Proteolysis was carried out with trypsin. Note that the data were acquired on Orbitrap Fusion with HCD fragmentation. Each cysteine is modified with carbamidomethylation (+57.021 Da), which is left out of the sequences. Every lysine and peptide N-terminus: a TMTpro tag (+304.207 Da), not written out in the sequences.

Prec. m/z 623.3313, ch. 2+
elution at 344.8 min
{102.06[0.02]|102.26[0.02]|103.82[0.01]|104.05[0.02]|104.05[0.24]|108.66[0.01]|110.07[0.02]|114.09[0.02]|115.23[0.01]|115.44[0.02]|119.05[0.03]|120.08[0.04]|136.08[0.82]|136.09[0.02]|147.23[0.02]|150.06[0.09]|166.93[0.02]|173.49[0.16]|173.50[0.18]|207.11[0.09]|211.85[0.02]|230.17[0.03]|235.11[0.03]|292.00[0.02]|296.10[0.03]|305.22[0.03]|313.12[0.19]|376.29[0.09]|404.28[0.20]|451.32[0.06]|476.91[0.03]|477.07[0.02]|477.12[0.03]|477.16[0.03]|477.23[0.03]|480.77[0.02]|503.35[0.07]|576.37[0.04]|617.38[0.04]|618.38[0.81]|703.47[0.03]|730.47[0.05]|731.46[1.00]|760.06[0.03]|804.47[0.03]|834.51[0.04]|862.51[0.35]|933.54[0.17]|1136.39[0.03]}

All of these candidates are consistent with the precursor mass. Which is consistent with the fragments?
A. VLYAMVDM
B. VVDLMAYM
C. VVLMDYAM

(B)
A count of matched b and y ions gives 2 for A, 8 for B and 4 for C.

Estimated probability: 99%
Assignments: 150.06 = y1 +M | 313.12 = y2 +Y | 404.28 = b1 +V | 503.35 = b2 +V | 618.38 = b3 +D | 731.46 = b4 +L | 862.51 = b5 +M | 933.54 = b6 +A | 376.29 = a1 | 703.47 = a4 | 834.51 = a5 | 207.11 = AY-CO internal | 235.11 = AY internal | 104.05 = M immonium | 136.08 = Y immonium | 305.22 = intact tag